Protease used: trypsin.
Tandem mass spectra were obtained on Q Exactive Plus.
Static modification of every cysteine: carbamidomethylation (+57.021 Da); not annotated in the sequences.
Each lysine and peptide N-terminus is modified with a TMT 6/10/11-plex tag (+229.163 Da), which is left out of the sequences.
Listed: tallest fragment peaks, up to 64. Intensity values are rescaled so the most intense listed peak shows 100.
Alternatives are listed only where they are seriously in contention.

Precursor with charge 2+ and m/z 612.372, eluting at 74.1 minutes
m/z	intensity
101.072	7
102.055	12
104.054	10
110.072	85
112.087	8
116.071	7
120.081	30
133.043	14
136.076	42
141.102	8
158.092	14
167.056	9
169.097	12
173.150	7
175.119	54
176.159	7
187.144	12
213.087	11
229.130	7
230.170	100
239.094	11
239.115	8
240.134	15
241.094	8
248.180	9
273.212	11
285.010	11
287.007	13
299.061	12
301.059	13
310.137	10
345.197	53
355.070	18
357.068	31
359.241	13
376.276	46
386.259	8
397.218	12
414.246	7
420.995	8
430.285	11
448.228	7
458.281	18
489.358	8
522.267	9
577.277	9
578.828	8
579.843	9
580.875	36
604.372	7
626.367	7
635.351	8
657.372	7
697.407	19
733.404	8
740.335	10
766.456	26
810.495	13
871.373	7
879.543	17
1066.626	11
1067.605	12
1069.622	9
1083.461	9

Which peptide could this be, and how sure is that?
DIPAALPAAR - 99%

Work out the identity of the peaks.
175.119,y1
414.246,y4
766.456,y8
879.543,y9
345.197,b1
458.281,b2
626.367,b4
697.407,b5
810.495,b6
158.092,y1-NH3
229.130,y2-NH3
397.218,y4-NH3
430.285,a2
240.134,internal PAA
112.087,imm R-NH3
230.170,cleaved tag

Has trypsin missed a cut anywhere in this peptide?
There are none.

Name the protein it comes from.
Protein YIPF3 (YIPF3, A0A8C0N2S9), residues 318 to 327.